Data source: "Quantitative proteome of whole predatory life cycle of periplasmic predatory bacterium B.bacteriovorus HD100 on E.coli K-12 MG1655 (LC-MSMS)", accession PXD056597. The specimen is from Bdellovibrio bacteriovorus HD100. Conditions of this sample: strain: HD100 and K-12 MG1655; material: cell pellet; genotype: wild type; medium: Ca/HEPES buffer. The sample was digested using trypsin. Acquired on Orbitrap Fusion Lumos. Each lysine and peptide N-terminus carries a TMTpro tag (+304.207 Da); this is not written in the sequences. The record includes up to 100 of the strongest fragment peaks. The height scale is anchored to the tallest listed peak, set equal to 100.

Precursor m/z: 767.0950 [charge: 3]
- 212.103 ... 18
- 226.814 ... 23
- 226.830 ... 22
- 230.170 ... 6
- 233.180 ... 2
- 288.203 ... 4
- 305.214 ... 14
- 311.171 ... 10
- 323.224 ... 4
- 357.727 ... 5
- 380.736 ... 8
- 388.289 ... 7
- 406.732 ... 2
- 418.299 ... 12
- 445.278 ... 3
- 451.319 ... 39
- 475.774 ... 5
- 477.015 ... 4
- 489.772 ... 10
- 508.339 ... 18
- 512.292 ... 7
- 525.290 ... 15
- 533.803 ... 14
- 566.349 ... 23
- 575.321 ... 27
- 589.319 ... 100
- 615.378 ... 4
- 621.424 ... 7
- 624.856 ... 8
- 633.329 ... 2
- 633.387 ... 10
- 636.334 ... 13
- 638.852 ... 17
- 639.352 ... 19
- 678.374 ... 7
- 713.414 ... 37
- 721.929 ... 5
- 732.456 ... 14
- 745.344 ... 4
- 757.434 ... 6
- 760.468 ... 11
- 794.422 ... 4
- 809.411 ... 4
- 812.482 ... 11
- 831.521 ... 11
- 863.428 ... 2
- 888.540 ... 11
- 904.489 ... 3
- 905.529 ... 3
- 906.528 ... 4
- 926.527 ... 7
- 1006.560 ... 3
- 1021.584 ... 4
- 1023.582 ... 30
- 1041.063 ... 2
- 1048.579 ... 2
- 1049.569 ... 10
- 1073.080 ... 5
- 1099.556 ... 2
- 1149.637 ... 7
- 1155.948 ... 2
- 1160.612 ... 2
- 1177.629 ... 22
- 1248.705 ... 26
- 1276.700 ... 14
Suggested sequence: RLADSMAQVPNVFDK
Conf.: 99%
Lower-ranked matches: none
Molecular formula: C89[13C]14H169N23[15N]4O29S
Monoisotopic mass: 2298.2651 Da
Error: -0.9 ppm
Bond coverage: 11 of 14
Protein: PilC bacterial type II secretion system protein (pilC, Q6MMW2)
Organism: Bdellovibrio bacteriovorus
Fragment matches:
y_1 451.32
y_2 566.35
y_3 713.41
y_4 812.48
y_5 926.53
y_6 1023.58
y_6^2 512.29
b_3^2 323.22
b_4 760.47
b_4^2 380.74
b_6^2 489.77
b_7 1049.57
b_7^2 525.29
b_8 1177.63
b_8^2 589.32
b_9 1276.70
b_9^2 638.85
y_6-NH3 1006.56
b_8-NH3 1160.61
b_10-H2O^2 678.37
a_7 1021.58
a_8 1149.64
a_9 1248.71
internal-PN 212.10
internal-VPN 311.17
whole tag 305.21
b_9^2+i 639.35